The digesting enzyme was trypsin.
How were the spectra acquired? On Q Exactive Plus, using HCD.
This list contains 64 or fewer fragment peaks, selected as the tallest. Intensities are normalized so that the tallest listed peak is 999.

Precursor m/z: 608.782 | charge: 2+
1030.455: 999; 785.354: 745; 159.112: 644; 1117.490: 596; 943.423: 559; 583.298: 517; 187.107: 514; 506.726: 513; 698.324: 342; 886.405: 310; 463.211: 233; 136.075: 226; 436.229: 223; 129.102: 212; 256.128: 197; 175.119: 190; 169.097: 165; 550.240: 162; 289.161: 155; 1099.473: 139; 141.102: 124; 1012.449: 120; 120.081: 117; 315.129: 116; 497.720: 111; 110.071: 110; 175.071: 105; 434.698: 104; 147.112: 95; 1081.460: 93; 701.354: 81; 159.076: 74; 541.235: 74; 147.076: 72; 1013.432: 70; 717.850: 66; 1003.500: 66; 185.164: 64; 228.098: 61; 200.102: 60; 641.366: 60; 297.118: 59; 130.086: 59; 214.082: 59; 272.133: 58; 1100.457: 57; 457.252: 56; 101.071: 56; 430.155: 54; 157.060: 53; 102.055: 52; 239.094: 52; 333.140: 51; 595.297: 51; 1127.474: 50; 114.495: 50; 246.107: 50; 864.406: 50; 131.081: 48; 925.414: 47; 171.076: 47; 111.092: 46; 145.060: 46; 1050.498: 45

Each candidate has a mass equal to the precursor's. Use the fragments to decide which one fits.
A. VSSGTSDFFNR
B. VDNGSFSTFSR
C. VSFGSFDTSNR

Candidate A: VSSGTSDFFNR.

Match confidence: 0.99
Fragment matches:
  1030.455 y9
  785.354 y6
  159.112 a2
  1117.490 y10
  943.423 y8
  583.298 y4
  187.107 b2
  506.726 y9-H2O 2+
  698.324 y5
  886.405 y7
  463.211 y8-H2O 2+
  436.229 y3
  256.128 b3-H2O
  175.119 y1
  169.097 b2-H2O
  550.240 y10-H2O 2+
  289.161 y2
  1099.473 y10-H2O
  1012.449 y9-H2O
  120.081 F immonium
  175.071 int SS
  434.698 y7-H2O 2+
  159.076 int GT
  147.076 int SS-CO
  1013.432 y9-NH3
  228.098 int SGT-H2O
  272.133 y2-NH3
  1100.457 y10-NH3
  157.060 int SS-H2O
  333.140 int SSGT
  246.107 int SGT
  131.081 int GT-CO
  925.414 y8-H2O
  145.060 int SG